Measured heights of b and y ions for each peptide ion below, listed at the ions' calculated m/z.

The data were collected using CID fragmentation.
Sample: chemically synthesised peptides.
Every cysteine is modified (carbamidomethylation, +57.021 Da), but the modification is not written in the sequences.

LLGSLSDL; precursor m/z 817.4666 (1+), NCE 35
247.129;2(y2) 284.197;2(b3) 334.161;5(y3)
371.229;12(b4) 447.245;6(y4) 484.313;26(b5)
534.277;5(y5) 571.345;12(b6) 591.298;28(y6)
686.372;100(b7) 704.383;52(y7)

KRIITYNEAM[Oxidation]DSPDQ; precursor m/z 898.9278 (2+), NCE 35
262.103;1(y2) 285.203;1(b2) 359.156;22(y3)
398.287;2(b3) 446.188;22(y4) 511.371;10(b4)
561.215;2(y5) 612.419;3(b5) 618.824;2(b10^2+)
676.337;5(b11^2+) 708.250;5(y6) 719.853;9(b12^2+)
768.380;6(b13^2+) 775.482;12(b6) 779.288;7(y7)
825.893;100(b14^2+) 834.880;12(y14^2+) 889.525;26(b7)
1018.568;15(b8) 1022.373;5(y9) 1089.605;13(b9)
1185.436;3(y10) 1236.641;8(b10) 1286.484;4(y11)
1351.667;35(b11) 1438.699;18(b12) 1650.779;1(b14)

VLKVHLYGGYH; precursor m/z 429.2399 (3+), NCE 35
156.077;9(y1) 213.160;13(b2) 289.195;4(b5^2+)
298.627;3(y5^2+) 319.140;2(y2) 341.255;3(b3)
345.737;8(b6^2+) 355.169;14(y6^2+) 376.162;2(y3)
433.183;11(y4) 455.779;2(b8^2+) 473.233;14(y8^2+)
484.290;2(b9^2+) 537.280;100(y9^2+) 565.821;6(b10^2+)
577.382;18(b5) 593.822;43(y10^2+) 596.246;36(y5)
690.466;3(b6) 709.330;9(y6) 846.389;4(y7)
945.458;2(y8)

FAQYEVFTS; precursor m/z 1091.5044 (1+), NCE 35
347.171;2(b3) 510.235;2(b4) 582.277;2(y5)
639.277;12(b5) 738.346;45(b6) 745.340;4(y6)
873.399;8(y7) 885.414;68(b7) 986.462;100(b8)

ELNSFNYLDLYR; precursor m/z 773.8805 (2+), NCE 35
243.134;2(b2) 338.182;27(y2) 357.177;4(b3)
444.209;4(b4) 451.266;23(y3) 552.280;2(y8^2+)
566.293;67(y4) 591.277;8(b5) 595.796;2(y9^2+)
652.817;29(y10^2+) 679.377;56(y5) 705.320;6(b6)
709.359;4(y11^2+) 842.441;46(y6) 868.384;7(b7)
956.484;100(y7) 981.468;6(b8) 1096.495;8(b9)
1103.552;37(y8) 1190.584;30(y9) 1209.579;8(b10)
1304.627;19(y10) 1372.642;7(b11)